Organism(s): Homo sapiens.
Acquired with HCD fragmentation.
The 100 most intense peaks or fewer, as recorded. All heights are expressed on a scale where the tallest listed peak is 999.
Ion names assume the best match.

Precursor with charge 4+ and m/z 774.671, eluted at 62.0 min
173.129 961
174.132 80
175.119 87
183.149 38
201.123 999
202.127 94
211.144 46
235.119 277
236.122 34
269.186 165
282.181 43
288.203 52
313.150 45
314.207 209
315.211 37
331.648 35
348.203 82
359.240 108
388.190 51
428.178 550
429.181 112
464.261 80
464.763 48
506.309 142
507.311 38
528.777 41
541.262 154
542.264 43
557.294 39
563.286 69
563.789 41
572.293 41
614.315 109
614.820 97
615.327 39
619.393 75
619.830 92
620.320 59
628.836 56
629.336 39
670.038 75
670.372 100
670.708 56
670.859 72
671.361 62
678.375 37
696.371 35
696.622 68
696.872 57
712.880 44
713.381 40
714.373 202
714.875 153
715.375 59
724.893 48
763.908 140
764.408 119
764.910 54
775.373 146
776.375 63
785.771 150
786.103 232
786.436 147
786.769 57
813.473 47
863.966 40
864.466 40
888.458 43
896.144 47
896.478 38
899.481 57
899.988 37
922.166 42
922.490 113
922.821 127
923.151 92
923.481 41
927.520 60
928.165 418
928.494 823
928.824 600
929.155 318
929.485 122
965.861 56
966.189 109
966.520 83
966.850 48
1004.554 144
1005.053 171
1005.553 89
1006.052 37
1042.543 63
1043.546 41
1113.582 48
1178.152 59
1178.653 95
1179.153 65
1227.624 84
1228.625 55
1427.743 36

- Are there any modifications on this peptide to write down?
  No.

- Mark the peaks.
  175.119 y1+, 288.203 y2+, 359.240 y3+, 506.309 y4+, 619.393 y5+, 813.473 y7+, 927.520 y8+, 464.261 y8++, 1042.543 y9+, 1113.582 y10+, 557.294 y10++, 1227.624 y11+, 614.315 y11++, 670.859 y12++, 1427.743 y13+, 714.373 y13++, 763.908 y14++, 863.966 y16++, 899.481 y17++, 1004.554 y19++, 670.038 y19+++, 1178.152 y22++, 785.771 y22+++, 928.165 y26+++, 696.371 y26++++, 965.861 y27+++, 201.123 b2+, 314.207 b3+, 173.129 a2+, 183.149 internal-LP-CO, 211.144 internal-LP, 235.119 internal-PH, 282.181 internal-PLA, 313.150 internal-PSQ, 348.203 internal-PHL, 428.178 internal-PSQD, 174.132 a2+ isotope, 202.127 b2+ isotope, 236.122 internal-PH isotope, 315.211 b3+ isotope, 429.181 internal-PSQD isotope, 464.763 y8++ isotope, 507.311 y4+ isotope, 614.820 y11++ isotope, 615.327 y11++ 2nd isotope, 670.372 y19+++ isotope, 670.708 y19+++ 2nd isotope, 671.361 y12++ isotope, 696.622 y26++++ isotope, 696.872 y26++++ 2nd isotope, 714.875 y13++ isotope, 715.375 y13++ 2nd isotope, 764.408 y14++ isotope, 764.910 y14++ 2nd isotope, 786.103 y22+++ isotope, 786.436 y22+++ 2nd isotope, 786.769 y22+++ 3rd isotope, 864.466 y16++ isotope, 899.988 y17++ isotope, 928.494 y26+++ isotope, 928.824 y26+++ 2nd isotope, 929.155 y26+++ 3rd isotope, 966.189 y27+++ isotope, 966.520 y27+++ 2nd isotope, 966.850 y27+++ 3rd isotope, 1005.053 y19++ isotope, 1005.553 y19++ 2nd isotope, 1006.052 y19++ 3rd isotope, 1043.546 y9+ isotope, 1178.653 y22++ isotope, 1179.153 y22++ 2nd isotope, 1228.625 y11+ isotope

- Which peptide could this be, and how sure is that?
  SLLPSQDPHLPLASLVSINADNGHLFALR (0.99)